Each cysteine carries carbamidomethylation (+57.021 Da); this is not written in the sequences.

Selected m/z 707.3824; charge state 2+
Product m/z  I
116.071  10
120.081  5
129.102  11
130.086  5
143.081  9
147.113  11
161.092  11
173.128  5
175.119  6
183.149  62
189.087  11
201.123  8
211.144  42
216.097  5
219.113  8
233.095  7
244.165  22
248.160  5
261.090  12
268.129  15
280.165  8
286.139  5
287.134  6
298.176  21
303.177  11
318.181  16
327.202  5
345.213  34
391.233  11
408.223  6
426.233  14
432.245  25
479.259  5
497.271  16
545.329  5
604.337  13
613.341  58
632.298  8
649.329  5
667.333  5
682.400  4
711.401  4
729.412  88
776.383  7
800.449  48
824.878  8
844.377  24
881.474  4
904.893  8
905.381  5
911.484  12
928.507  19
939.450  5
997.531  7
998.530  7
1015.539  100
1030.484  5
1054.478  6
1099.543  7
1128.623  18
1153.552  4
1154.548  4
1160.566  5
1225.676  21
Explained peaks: 147.113 y1 | 248.160 y2 | 345.213 y3 | 432.245 y4 | 545.329 y5 | 729.412 y7 | 800.449 y8 | 928.507 y9 | 1015.539 y10 | 1128.623 y11 | 1225.676 y12 | 613.341 y12²⁺ | 189.087 b2 | 286.139 b3 | 129.102 y1-H2O | 130.086 y1-NH3 | 327.202 y3-H2O | 711.401 y7-H2O | 911.484 y9-NH3 | 997.531 y10-H2O | 604.337 y12-H2O²⁺ | 268.129 b3-H2O | 667.333 b7-H2O | 161.092 a2 | 173.128 int LS-CO | 183.149 int PL-CO | 201.123 int LS | 211.144 int PL | 216.097 int SQ | 280.165 int PLS-H2O | 287.134 int SQA | 298.176 int PLS | 426.233 int PLSQ | 497.271 int PLSQA | 998.530 y10-H2O iso1
Candidate sequences: {"STPLSQAPSLSPTK": 0.99}
Modified residues: none
Chemical formula: C61H104N16O22
Monoisotopic mass: 1412.7511 Da
Mass error: -0.6 ppm
Bond coverage: 11 of 13
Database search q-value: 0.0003
Protein: Muscular LMNA-interacting protein (MLIP, Q5VWP3)
Residues: 499-512
Measured neutral mass: 1412.750 Da
Stretches of unproven order: S1-T2, P8-S9

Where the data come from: Organism(s): Homo sapiens. The digesting enzyme was trypsin. Instrument and fragmentation method: Q Exactive, HCD.